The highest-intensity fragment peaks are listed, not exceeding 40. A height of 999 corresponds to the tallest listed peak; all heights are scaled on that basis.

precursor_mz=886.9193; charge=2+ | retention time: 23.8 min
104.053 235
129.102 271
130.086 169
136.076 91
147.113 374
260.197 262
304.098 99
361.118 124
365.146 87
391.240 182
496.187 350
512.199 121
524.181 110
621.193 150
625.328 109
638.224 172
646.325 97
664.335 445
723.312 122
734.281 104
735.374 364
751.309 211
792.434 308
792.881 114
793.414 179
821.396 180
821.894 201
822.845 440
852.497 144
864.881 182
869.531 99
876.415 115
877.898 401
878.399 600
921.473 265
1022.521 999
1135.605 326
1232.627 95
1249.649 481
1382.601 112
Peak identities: 147.113 y1 +K, 260.197 y2 +L, 391.240 y3 +M, 664.335 y6 +GSE, 792.434 y7 +K, 921.473 y8 +E, 1022.521 y9 +T, 1135.605 y10 +I, 1249.649 y11 +N, 625.328 y11++, 735.374 y13++ +GY, 792.881 y14++ +D, 821.396 y15++ +G, 304.098 b3 +MGD, 361.118 b4 +G, 524.181 b5 +Y, 638.224 b6 +N, 751.309 b7 +I, 1382.601 b13, 129.102 y1-H2O, 130.086 y1-NH3, 646.325 y6-H2O, 1232.627 y11-NH3, 621.193 b6-NH3, 734.281 b7-NH3, 496.187 a5, 723.312 a7, 878.399 p-NH3++, 104.053 immonium M, 136.076 immonium Y, 821.894 y15++ isotope
Top candidate: MGDGYNITEKGSEMLK - 99%
Formula: C74H121N19O27S2; Calculated monoisotopic mass: 1771.8121 Da; Error: +6.8 ppm; Explained intensity: 81%; Bonds covered: 13 of 15; From protein: ArnR1-like winged helix-turn-helix domain-containing protein (MMP0215, Q6M0Q4); Taxon: Methanococcus maripaludis; Observed mass: 1771.824 Da; Order taken from the database: G11-E13

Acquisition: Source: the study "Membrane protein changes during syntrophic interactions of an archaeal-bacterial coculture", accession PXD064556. Organisms in this study: Nitratidesulfovibrio vulgaris str. Hildenborough and Methanococcus maripaludis S2. Experimental condition: treatment: monoculture; material: whole cells; medium: CCMA medium, anaerobic, 37 °C; time: stationary phase. Protease: trypsin. The mass spectrometer used was Orbitrap Exploris 480, with HCD as the fragmentation method.